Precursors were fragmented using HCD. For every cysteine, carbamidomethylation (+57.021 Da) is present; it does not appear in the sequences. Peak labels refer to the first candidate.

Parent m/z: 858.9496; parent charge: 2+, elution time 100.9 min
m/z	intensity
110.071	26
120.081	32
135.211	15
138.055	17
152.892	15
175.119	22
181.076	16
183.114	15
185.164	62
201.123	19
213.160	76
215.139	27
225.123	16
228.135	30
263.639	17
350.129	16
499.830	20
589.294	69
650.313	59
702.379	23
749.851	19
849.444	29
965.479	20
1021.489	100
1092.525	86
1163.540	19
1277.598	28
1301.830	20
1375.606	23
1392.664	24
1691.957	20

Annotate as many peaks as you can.
120.081: Imm-F | 175.119: y(1) | 183.114: internal IS-18 | 185.164: a(2) | 201.123: internal IS | 213.160: b(2) | 228.135: internal IN | 589.294: y(5) | 702.379: y(6) | 849.444: y(7) | 1021.489: y(9) | 1092.525: y(10) | 1277.598: y(12)

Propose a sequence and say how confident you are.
{"IVINNAAGN(deam)FISPTER": "firm, 99%"}

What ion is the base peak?
m/z 1021.489 is due to y(9), that is, the last 9 residues (GNFISPTER), charge 1+.

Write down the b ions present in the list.
b2.

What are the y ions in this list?
y1, y5, y6, y7, y9, y10 and y12.